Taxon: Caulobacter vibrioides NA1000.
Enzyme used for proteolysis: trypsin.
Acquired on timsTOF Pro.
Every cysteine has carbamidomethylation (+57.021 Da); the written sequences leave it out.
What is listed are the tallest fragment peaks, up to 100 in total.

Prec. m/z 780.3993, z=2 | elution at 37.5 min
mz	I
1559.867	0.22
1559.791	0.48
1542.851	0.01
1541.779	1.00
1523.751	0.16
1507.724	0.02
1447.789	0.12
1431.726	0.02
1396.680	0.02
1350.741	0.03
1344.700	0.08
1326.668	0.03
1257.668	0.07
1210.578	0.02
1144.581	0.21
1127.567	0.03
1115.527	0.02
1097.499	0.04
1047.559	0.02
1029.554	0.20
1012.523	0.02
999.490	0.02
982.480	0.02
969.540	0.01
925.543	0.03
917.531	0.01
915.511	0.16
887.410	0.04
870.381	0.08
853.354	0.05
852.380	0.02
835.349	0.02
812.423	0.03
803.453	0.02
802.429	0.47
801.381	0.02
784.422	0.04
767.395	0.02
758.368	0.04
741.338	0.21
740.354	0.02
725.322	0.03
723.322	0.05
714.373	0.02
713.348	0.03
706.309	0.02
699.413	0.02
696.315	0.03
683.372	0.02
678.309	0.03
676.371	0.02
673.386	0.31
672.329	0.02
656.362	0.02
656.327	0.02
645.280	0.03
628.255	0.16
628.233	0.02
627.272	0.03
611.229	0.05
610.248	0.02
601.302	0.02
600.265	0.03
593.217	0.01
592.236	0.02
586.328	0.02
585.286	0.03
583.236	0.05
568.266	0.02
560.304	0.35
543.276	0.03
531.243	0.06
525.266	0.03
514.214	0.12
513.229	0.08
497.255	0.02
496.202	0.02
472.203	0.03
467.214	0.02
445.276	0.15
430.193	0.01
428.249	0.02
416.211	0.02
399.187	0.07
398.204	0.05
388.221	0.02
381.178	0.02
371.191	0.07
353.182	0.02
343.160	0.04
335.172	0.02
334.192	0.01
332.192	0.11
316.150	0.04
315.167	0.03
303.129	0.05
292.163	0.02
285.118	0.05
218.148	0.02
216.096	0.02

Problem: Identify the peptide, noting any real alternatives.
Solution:
1. QSSLDNLEIDLNAK	confident

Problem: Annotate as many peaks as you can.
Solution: b2 = 216.096, y2 = 218.148, b3-H2O = 285.118, b3 = 303.129, y3-NH3 = 315.167, int. SLD = 316.150, y3 = 332.192, int. LDN = 343.160, a4 = 388.221, b4-H2O = 398.204, b4-NH3 = 399.187, b4 = 416.211, y4-NH3 = 428.249, int. SLDN = 430.193, y4 = 445.276, int. DNLE = 472.203, b5-H2O = 513.229, b5-NH3 = 514.214, b5 = 531.243, y5-NH3 = 543.276, y5 = 560.304, b6-H2O = 627.272, b6-NH3 = 628.255, b6 = 645.280, y6-NH3 = 656.362, y6 = 673.386, b7-H2O = 740.354, b7-NH3 = 741.338, b7 = 758.368, y7-H2O = 784.422, y7 = 802.429, b8-NH3 = 870.381, b8 = 887.410, y8 = 915.511, b9-H2O = 982.480, y9-NH3 = 1012.523, y9 = 1029.554, b10-H2O = 1097.499, b10 = 1115.527, y10-NH3 = 1127.567, y10 = 1144.581, b11-H2O = 1210.578, y11 = 1257.668, y12 = 1344.700, y13 = 1431.726, parent = 1559.791

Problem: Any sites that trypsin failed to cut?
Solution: Missed sites: 0.

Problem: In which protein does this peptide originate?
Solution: ExbD-family protein (CCNA_00324, A0A0H3C4A4), residues 88 to 101.

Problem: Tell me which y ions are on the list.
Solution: y2, y3, y4, y5, y6, y7, y8, y9, y10, y11, y12 and y13.